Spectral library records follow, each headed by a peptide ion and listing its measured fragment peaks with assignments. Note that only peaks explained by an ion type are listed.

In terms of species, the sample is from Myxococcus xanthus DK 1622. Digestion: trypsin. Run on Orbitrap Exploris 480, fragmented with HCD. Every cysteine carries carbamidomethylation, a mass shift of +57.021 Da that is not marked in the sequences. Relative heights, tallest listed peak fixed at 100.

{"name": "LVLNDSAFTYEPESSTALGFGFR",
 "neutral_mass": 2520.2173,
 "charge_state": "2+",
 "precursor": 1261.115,
 "peak_list": [[326.243,4,"b3"],[343.164,6,"LND internal"],[379.210,12,"y3"],[440.286,3,"b4"],[526.278,5,"y4"],[555.314,5,"b5"],[583.296,22,"y5"],[696.381,10,"y6"],[713.391,4,"b7"],[767.424,4,"y7"],[868.468,4,"y8"],[944.471,5,"b9-NH3"],[955.502,4,"y9"],[961.488,4,"b9"],[1042.530,11,"y10"],[1268.627,100,"y12"],[1397.671,41,"y13"],[1560.730,34,"y14"],[1661.789,39,"y15"],[1808.850,31,"y16"],[1966.916,6,"y18"],[1967.927,9,"y18 isotope"]]}
Reliability: 99%

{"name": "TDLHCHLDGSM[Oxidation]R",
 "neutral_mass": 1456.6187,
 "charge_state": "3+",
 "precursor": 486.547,
 "peak_list": [[373.655,15,"b6-H2O^2+"],[376.828,18,"y9^3+"],[382.661,38,"b6^2+"],[402.209,59,"y4-CH4SO"],[411.182,19,"LHC internal"],[414.521,44,"y10^3+"],[452.864,18,"y11^3+"],[464.209,29,"y8-CH4SO^2+"],[467.222,26,"b4"],[480.546,29,"p-H2O^3+"],[496.208,39,"y8^2+"],[496.714,46,"b8^2+"],[517.236,100,"y5-CH4SO"],[532.739,66,"y9-CH4SO^2+"],[564.738,82,"y9^2+"],[581.236,88,"y5"],[589.284,34,"y10-CH4SO^2+"],[621.280,46,"y10^2+"],[630.323,40,"y6-CH4SO"],[646.795,18,"y11-CH4SO^2+"],[678.793,29,"y11^2+"],[694.321,37,"y6"],[764.317,43,"b6"],[767.381,19,"y7-CH4SO"],[831.384,18,"y7"],[927.413,22,"y8-CH4SO"],[991.407,21,"y8"]]}
Reliability: 99%